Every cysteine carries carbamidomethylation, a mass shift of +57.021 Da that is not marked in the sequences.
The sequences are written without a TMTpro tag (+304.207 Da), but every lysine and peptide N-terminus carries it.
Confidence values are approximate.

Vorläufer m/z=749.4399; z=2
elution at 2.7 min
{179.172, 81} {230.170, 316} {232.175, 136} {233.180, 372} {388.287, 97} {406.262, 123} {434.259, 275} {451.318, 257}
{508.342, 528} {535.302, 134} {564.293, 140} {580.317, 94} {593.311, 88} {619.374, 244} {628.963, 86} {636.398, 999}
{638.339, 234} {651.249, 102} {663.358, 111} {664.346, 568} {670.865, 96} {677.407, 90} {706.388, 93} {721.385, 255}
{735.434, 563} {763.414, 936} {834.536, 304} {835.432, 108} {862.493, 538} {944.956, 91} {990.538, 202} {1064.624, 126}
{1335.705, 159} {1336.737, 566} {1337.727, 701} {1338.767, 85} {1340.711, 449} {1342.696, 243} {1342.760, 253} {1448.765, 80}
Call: ETEVVQGK
Confidence: 99%
Mods: only the fixed ones
Formula: C53[13C]14H114N12[15N]4O21
Error: -2.9 ppm
Intensity explained: 48%
Cleavages seen: 7 of 7
From protein: Trophoblast glycoprotein (TPBG, Q13641)
Position in protein: 311-318
Precursor neutral mass: 1496.865 Da
Residues the ladder does not order: none
Explained peaks:
y3+: 636.398
b4+: 763.414
b3+: 664.346
b5+: 862.493
y2+: 508.342
y5+: 834.536
b1+: 434.259
y1+: 451.318
y3-NH3+: 619.374
b6+: 990.538
b2+: 535.302
y7+: 1064.624
a1+: 406.262

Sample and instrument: The sample material stems from Homo sapiens. Recorded for this sample: run type: fraction series; material: spinal cord tissue; extract: high-pH reversed-phase peptide fraction; fraction: 58. Proteins were subjected to digestion with trypsin. MS2 spectra: HCD, acquired on Orbitrap Astral.